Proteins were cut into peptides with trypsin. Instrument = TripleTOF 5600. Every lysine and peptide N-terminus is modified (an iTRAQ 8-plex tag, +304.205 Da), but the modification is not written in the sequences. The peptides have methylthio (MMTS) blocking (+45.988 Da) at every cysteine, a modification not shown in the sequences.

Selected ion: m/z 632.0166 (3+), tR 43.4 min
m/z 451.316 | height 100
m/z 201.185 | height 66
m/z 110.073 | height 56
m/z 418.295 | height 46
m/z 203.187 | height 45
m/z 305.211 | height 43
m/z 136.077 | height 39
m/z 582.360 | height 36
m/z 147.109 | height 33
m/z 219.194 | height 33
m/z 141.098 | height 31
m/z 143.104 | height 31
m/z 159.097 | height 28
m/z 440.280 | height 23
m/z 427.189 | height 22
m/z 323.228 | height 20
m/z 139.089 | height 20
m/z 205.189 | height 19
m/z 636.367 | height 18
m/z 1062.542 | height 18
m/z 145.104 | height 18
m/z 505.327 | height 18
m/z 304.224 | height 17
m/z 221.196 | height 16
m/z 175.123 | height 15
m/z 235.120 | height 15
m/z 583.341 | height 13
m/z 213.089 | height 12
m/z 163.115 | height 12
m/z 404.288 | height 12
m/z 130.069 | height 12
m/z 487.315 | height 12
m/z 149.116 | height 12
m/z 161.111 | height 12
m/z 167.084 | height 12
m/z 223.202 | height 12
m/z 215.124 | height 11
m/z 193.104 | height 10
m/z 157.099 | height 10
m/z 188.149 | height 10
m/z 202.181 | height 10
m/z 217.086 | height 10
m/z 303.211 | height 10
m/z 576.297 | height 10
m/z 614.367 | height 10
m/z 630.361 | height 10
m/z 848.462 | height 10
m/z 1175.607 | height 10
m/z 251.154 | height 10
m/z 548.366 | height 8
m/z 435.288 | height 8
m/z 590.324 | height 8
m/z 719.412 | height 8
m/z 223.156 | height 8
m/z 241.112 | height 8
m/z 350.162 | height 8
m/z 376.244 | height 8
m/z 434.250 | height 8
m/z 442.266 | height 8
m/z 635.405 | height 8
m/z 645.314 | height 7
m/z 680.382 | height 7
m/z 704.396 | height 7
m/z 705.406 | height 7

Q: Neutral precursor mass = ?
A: Result 1893.028 Da; calc: (m/z − 1.00728) × 3.

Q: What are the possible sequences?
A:
1. ISMPDVDLHMK (0.99)

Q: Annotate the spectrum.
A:
mz,ion
451.316,y(1)
110.073,Imm-H
418.295,b(1)
305.211,intact tag
582.360,y(2)
636.367,b(3)
1062.542,b(7)
505.327,b(2)
487.315,b(2)-H2O
719.412,y(3)

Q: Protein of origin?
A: Neuroblast differentiation-associated protein AHNAK (AHNAK, Q09666), residues 946 to 956.

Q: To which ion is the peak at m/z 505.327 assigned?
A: The signal at m/z 505.327 corresponds to b(2), namely the first 2 residues (IS), charge 1+.

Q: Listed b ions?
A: b1, b2, b3 and b7.